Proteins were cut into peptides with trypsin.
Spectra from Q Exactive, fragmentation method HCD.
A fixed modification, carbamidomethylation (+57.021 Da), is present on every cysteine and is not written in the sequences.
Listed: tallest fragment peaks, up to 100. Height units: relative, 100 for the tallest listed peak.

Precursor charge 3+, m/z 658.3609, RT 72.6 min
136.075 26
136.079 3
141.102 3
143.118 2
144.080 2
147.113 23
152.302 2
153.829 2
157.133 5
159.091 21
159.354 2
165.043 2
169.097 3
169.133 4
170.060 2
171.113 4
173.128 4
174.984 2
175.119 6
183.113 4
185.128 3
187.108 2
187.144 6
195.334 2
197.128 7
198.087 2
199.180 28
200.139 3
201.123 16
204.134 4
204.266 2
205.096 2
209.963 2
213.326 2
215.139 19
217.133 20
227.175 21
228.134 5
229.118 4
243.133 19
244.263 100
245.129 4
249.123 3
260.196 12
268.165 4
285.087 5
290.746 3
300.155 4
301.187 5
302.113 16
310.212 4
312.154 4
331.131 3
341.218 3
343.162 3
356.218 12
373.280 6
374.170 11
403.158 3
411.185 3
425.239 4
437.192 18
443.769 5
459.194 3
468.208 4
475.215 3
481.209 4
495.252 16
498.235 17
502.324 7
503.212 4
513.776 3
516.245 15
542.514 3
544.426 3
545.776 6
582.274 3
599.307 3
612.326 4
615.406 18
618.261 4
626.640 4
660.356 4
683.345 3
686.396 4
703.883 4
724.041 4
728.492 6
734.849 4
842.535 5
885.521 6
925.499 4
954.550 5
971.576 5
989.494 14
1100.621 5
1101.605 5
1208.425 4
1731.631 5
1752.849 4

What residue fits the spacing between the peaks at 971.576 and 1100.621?
The gap is 129.045, which matches glutamate (E), residue mass 129.043.

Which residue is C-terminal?
Lysine, symbol K.

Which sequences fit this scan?
WDITLPFEENLLELIK
Reliability: confident, 99%

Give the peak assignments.
y1 = 147.113; imm. W = 159.091; y3(2+) = 187.144; y2 = 260.196; b2 = 302.113; internal NLL = 341.218; internal LLE = 356.218; y3 = 373.280; internal PFE = 374.170; b4-18 = 498.235; y4 = 502.324; internal PFEE = 503.212; b4 = 516.245; y5 = 615.406; y6 = 728.492; y7 = 842.535; y8-17 = 954.550; y8 = 971.576; y9 = 1100.621

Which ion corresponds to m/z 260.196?
The identity of the m/z 260.196 peak is y2: the last 2 residues (IK), charge 1+.

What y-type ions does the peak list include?
y1, y2, y3, y4, y5, y6, y7, y8 and y9.